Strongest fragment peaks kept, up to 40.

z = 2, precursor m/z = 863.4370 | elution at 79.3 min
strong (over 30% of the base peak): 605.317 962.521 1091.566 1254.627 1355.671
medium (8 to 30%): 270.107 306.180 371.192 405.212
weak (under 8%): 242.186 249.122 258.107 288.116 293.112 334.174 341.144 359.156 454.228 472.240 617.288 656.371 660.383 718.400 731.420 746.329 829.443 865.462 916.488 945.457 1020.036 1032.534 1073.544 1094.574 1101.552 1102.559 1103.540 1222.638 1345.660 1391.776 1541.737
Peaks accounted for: 605.317 is y4, 718.400 is y5, 865.462 is y6, 962.521 is y7, 1091.566 is y8, 1254.627 is y9, 1355.671 is y10, 1541.737 is y11, 371.192 is b3, 472.240 is b4, 1073.544 is y8-H2O, 454.228 is b4-H2O, 617.288 is b5-H2O, 746.329 is b6-H2O, 1103.540 is b9-H2O, 258.107 is internal AE(+57.02), 270.107 is internal E(+57.02)T-H2O, 288.116 is internal E(+57.02)T, 293.112 is internal YE, 341.144 is internal AE(+57.02)T-H2O, 359.156 is internal AE(+57.02)T
Match: LAE(+57.02)TYEPFLPWFR - 70%; (+57.02)-LAETYEPFLPWFR - 20%
Too few site-determining ions to place the modification firmly.
From protein: Protein fucoxanthin chlorophyll a/c protein (PTTT1_LOCUS15975, A0A8J9X5E0) | Observed mass: 1724.859 Da

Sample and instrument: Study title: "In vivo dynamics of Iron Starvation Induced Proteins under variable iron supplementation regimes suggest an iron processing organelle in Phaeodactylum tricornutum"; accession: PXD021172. The sample was obtained from Phaeodactylum tricornutum. Digest: trypsin. The mass spectrometer used for acquisition was Q Exactive Plus.